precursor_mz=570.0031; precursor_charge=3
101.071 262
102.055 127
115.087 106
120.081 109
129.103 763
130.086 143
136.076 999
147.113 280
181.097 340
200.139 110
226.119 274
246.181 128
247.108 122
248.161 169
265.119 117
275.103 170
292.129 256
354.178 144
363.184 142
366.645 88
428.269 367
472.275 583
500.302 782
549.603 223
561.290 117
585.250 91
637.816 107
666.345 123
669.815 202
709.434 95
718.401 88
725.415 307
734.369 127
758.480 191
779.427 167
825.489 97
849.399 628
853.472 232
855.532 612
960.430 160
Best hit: RMVIPQQPPLTATKK [strong, 90%]
Precursor mass error: +0.5 ppm
Protein: Lipoma-preferred partner homolog (Lpp, Q8BFW7)
Residues: 164-178
Species: Mus musculus
Measured neutral mass: 1706.987 Da
Residues whose order the peaks leave open: R1-I4, P5-Q6, P9-K14
Annotated peaks: {"101.071": "imm Q", "129.103": "y1-H2O", "130.086": "y1-NH3", "147.113": "y1", "354.178": "internal-PQQ", "428.269": "y8++", "500.302": "b4", "725.415": "b6", "758.480": "y7", "853.472": "b7", "855.532": "y8"}

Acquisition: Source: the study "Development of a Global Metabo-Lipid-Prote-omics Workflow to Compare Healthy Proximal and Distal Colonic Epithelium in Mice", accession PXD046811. Biological source: Mus musculus. MTBE/MeOH/NH4Cl extraction; protein pellet lysed in urea, reduced, alkylated, trypsin digested, C18 desalted; nanoLC Q Exactive HF-X, DDA, positive mode. Sample details: genotype: wild type; health: healthy. Cleavage enzyme: trypsin. The mass spectrometer used was Q Exactive HF-X, with HCD as the fragmentation method.